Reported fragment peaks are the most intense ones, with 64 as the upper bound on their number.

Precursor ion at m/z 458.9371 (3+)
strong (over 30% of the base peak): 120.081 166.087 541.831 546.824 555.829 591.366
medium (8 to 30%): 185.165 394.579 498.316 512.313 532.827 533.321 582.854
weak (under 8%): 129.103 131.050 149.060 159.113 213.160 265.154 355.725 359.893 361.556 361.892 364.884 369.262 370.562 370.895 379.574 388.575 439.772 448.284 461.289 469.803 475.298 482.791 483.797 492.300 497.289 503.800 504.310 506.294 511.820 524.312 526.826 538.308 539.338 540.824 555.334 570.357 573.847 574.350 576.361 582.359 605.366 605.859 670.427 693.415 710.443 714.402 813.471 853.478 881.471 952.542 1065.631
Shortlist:
1) VIRGQRKGAGSVF: confident
Modified residues: none
Chemical formula: C60H103N21O16
Theoretical neutral mass: 1373.7892 Da
Precursor mass error: +0.2 ppm
Matched intensity: 42%
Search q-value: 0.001
Source protein: Large ribosomal subunit protein uL2 (RPL8, P62917)
Species: Homo sapiens
Precursor neutral mass: 1373.789 Da
Peak labels:
immonium F	120.08
y1	166.09
a2	185.17
b2	213.16
y2	265.15
b6++	355.73
b3	369.26
b8-NH3++	439.77
b8++	448.28
b9++	483.80
b10-NH3++	503.80
b10++	512.31
b11-H2O++	546.82
b11++	555.83
b12++	605.37
b6-NH3	693.42
b6	710.44

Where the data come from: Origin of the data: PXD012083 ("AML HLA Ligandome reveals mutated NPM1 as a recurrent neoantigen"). The sample was obtained from Homo sapiens. The sample: material: peripheral blood mononuclear cells; clinical group: acute myeloid leukemia; extract: HLA-bound peptides (immunoprecipitation). Keep in mind that nobody digested this sample with a protease before measuring it. Fragmentation by HCD.